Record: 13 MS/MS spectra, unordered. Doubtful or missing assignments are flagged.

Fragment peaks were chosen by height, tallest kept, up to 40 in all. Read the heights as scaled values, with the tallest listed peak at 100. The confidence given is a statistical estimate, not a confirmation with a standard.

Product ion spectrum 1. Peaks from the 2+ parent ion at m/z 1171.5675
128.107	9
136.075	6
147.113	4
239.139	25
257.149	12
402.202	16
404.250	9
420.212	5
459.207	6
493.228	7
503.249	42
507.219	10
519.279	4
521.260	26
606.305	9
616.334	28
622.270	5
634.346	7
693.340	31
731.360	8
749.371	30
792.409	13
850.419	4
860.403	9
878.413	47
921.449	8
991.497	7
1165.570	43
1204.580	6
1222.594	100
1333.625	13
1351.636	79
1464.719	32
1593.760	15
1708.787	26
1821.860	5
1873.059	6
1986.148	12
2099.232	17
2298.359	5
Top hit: [Acetyl]-LTYTLDEIEGPFEVSSDGTVK - fairly confident, 85%
Ions assigned:
a1: 128.107
immonium Y: 136.075
y1: 147.113
b2-H2O: 239.139
b2: 257.149
b3-H2O: 402.202
y4: 404.250
b3: 420.212
internal TLDE: 459.207
internal YTLD: 493.228
b4-H2O: 503.249
y5: 519.279
b4: 521.260
y6: 606.305
b5-H2O: 616.334
b5: 634.346
y7: 693.340
b6-H2O: 731.360
b6: 749.371
y8: 792.409
a7: 850.419
b7-H2O: 860.403
b7: 878.413
y9: 921.449
b8: 991.497
y11: 1165.570
y12-H2O: 1204.580
y12: 1222.594
y13-H2O: 1333.625
y13: 1351.636
y14: 1464.719
y15: 1593.760
y16: 1708.787
y17: 1821.860

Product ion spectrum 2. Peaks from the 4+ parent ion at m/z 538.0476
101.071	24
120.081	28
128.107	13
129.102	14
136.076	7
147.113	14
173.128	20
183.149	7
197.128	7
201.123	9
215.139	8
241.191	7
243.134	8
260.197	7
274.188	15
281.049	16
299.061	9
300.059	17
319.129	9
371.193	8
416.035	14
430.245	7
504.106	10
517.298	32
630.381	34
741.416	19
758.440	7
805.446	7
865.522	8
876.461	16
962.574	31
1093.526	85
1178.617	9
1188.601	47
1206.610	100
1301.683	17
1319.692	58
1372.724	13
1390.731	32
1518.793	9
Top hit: ELLHADREEILAQIEQLK isolated at M+1 - confident, 99%
Ions assigned:
immonium Q: 101.071
y1-H2O: 129.102
y1: 147.113
a2: 215.139
b2: 243.134
y2: 260.197
internal QIE: 371.193
y4: 517.298
y5: 630.381
y6-NH3: 741.416
y6: 758.440
b9: 1093.526
a10: 1178.617
b10-H2O: 1188.601
b10: 1206.610
b11-H2O: 1301.683
b11: 1319.692
b12-H2O: 1372.724
b12: 1390.731
b13: 1518.793

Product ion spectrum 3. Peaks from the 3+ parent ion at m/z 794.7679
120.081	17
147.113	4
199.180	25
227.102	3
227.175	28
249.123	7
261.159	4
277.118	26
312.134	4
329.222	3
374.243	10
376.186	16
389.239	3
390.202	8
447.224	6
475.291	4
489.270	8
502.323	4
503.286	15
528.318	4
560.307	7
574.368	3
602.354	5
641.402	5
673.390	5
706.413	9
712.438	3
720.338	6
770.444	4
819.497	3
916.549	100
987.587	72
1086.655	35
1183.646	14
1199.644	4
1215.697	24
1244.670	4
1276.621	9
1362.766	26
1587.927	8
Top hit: LIVESAATLSRC[Carbamidomethyl]IATYMLIEK - doubtful, 35%
Ions assigned:
y1: 147.113
a2: 199.180
b2: 227.175
y3: 389.239
y6-NH3++: 390.202
y4: 502.323

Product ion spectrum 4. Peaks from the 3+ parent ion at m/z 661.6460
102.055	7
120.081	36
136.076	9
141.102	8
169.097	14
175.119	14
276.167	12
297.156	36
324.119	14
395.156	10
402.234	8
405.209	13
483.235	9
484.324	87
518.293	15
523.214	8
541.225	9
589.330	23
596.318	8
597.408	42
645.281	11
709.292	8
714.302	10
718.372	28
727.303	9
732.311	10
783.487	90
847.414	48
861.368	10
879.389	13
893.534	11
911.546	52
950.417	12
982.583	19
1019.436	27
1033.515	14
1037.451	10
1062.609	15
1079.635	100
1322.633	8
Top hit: THC[Carbamidomethyl]FVSFASVEEAVE[Methyl]TR - tentative, 45%
Ions assigned:
immonium E: 102.055
immonium F: 120.081
y1: 175.119
y2: 276.167
y4: 518.293
y5: 589.330
b5: 645.281
b6-H2O: 714.302
y6: 718.372
b6: 732.311
y7: 847.414
b7-H2O: 861.368
b7: 879.389
b8: 950.417
b9-H2O: 1019.436
y9: 1033.515
b9: 1037.451

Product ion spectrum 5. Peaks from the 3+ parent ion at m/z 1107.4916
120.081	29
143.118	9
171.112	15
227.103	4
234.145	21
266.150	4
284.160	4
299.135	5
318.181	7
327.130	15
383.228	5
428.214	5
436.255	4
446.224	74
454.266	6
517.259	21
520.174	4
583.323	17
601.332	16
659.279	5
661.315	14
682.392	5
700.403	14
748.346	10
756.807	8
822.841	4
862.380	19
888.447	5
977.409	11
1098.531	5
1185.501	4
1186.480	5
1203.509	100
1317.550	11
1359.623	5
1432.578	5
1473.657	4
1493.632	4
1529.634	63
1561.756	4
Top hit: AVFPSVVGSVDQM[Oxidation]EVDNPDNPEDNSGSAPDSK isolated at M+1 - confident, 98%
Ions assigned:
immonium F: 120.081
a2: 143.118
b2: 171.112
internal PE: 227.103
y2: 234.145
internal PSV-H2O: 266.150
internal PSV: 284.160
b3: 318.181
internal DNP: 327.130
internal PSVV: 383.228
y4-H2O: 428.214
y4: 446.224
y5: 517.259
b6-H2O: 583.323
b6: 601.332
y13++: 659.279
y7: 661.315
b7-H2O: 682.392
b7: 700.403
y8: 748.346
y15-NH3++: 756.807
y9: 862.380
y10: 977.409
y12-H2O: 1185.501
y12-NH3: 1186.480
y12: 1203.509
y13: 1317.550
y14: 1432.578
y15: 1529.634
b15: 1561.756

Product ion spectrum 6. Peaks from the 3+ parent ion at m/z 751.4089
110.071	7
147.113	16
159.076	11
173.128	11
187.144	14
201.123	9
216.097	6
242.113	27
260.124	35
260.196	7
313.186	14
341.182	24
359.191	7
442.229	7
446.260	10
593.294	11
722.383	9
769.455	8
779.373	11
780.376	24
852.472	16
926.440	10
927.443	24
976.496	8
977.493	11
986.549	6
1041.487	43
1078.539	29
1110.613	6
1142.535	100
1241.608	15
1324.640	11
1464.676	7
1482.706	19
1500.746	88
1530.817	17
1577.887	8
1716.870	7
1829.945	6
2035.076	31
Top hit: RPLGM[Oxidation]PLAPVVGAGSLN[Deamidated]PVDFK - doubtful, 20%; IAQVHIAASEC[Carbamidomethyl]LLEMVNLLK - doubtful, 5%
Ions assigned, assuming the first:
y1: 147.113
b8: 852.472
y9: 977.493

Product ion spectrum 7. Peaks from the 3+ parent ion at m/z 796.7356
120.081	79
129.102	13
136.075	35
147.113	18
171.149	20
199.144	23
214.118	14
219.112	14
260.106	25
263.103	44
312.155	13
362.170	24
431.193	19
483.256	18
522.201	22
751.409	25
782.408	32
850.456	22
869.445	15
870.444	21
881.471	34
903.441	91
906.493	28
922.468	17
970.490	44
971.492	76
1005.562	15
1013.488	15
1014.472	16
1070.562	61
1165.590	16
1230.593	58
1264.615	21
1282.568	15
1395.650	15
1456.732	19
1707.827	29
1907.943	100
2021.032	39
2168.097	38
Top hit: PQTGEVIGVFESIQPSDTDLGAK - tentative, 60%
Ions assigned:
immonium F: 120.081
y1-H2O: 129.102
y1: 147.113
b8: 782.408
b9: 881.471
y9: 903.441
y10-H2O: 1013.488
y10-NH3: 1014.472

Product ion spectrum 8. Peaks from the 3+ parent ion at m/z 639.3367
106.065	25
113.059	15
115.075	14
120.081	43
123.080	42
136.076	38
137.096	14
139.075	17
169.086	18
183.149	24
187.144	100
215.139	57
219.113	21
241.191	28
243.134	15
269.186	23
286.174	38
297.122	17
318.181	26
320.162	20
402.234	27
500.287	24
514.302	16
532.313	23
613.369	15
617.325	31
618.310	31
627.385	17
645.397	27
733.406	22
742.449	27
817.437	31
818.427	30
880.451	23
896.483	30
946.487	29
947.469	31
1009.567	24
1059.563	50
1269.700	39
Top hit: [Delta:H(2)C(2)]-IFVGGLPYYFTESQIR - tentative, 40%
Ions assigned:
immonium F: 120.081
immonium Y: 136.076
b5: 500.287
b6: 613.369
y7: 880.451

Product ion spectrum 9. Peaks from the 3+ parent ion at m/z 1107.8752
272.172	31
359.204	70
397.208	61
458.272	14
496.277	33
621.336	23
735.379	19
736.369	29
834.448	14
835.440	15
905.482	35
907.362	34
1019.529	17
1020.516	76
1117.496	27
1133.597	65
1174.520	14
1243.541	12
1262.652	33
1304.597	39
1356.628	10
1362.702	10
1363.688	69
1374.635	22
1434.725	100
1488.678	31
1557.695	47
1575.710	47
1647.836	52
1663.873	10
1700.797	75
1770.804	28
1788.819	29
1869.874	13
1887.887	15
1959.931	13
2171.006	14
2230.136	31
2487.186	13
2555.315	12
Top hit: SAEYM[Oxidation]THAPLGSLNSVGGVATEIN[Deamidated]AVNYVSPR - confident, 98%
Ions assigned:
y2: 272.172
y3: 359.204
y4: 458.272
y5: 621.336
y6: 735.379
y7: 834.448
y8: 905.482
b8: 907.362
y9: 1020.516
b10: 1117.496
y10: 1133.597
b11: 1174.520
b12-H2O: 1243.541
b13-H2O: 1356.628
y27++: 1362.702
y12: 1363.688
b13: 1374.635
y13: 1434.725
b14: 1488.678
b15-H2O: 1557.695
b15: 1575.710
y16: 1647.836
b18-H2O: 1770.804
b18: 1788.819
b19-H2O: 1869.874
b19: 1887.887
b22-H2O: 2171.006

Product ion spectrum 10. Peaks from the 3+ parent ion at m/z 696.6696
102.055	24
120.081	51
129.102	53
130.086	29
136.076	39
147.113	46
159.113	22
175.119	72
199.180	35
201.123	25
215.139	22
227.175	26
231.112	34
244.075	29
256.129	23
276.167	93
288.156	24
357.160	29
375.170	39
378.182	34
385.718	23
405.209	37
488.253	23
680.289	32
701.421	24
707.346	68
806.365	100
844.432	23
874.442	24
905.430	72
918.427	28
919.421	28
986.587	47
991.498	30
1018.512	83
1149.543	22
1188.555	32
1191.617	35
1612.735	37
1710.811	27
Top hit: unidentified

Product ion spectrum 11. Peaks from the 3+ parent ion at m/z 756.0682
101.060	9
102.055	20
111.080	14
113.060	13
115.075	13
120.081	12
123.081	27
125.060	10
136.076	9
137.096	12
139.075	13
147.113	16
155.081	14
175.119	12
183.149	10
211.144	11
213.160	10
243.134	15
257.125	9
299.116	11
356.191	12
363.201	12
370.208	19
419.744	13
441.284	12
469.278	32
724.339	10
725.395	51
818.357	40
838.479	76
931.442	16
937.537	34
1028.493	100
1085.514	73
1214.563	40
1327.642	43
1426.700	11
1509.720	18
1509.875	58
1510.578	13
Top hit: VGGAAIQQIVLEGPLSEEYYK isolated at M+2 - confident, 99%
Ions assigned:
immonium E: 102.055
immonium Y: 136.076
y1: 147.113
internal GP: 155.081
internal PL-CO: 183.149
internal PL: 211.144
internal IV: 213.160
internal LE: 243.134
internal QQ: 257.125
b5: 356.191
internal IQQ: 370.208
a6: 441.284
b6: 469.278
b8: 725.395
y6: 818.357
b9: 838.479
y7: 931.442
y8: 1028.493
y9: 1085.514
y10: 1214.563
y11: 1327.642
y12: 1426.700

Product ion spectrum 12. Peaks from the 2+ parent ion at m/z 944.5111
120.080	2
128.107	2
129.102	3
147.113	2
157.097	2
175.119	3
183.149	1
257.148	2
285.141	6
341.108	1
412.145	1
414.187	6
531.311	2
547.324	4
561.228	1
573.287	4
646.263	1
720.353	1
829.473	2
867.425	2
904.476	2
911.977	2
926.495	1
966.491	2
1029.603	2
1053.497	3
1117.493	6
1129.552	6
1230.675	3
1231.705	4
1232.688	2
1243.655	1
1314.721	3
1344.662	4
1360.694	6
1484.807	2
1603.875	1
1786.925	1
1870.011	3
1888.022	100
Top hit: none found

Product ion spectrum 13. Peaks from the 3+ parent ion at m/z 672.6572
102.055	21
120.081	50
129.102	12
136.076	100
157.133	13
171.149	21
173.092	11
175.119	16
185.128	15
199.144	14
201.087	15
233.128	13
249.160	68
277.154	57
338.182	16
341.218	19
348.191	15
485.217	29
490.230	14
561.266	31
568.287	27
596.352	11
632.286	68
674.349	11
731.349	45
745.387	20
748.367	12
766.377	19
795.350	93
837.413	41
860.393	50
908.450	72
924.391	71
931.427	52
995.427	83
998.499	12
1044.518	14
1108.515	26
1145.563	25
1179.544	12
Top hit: YLAPYTGAALAEYFM[Oxidation]YR - confident, 99%
Ions assigned:
immonium E: 102.055
immonium F: 120.081
immonium Y: 136.076
internal LA-CO: 157.133
internal AE-CO: 173.092
y1: 175.119
internal LA: 185.128
internal AE: 201.087
a2: 249.160
b2: 277.154
y2: 338.182
b3: 348.191
y3: 485.217
internal PYTGA: 490.230
internal PYTGAA: 561.266
y4-CH4SO: 568.287
y4: 632.286
y5-CH4SO: 731.349
b7-H2O: 748.367
b7: 766.377
y5: 795.350
b8: 837.413
y6-CH4SO: 860.393
b9: 908.450
y6: 924.391
y7-CH4SO: 931.427
y7: 995.427
y8-CH4SO: 1044.518
y8: 1108.515
y9: 1179.544

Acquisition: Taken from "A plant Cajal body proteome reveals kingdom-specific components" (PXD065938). Sampled organism(s): Nicotiana benthamiana. Proteins were proteolysed with trypsin. Fragments with a clear isotope pattern were recalculated as singly charged ions.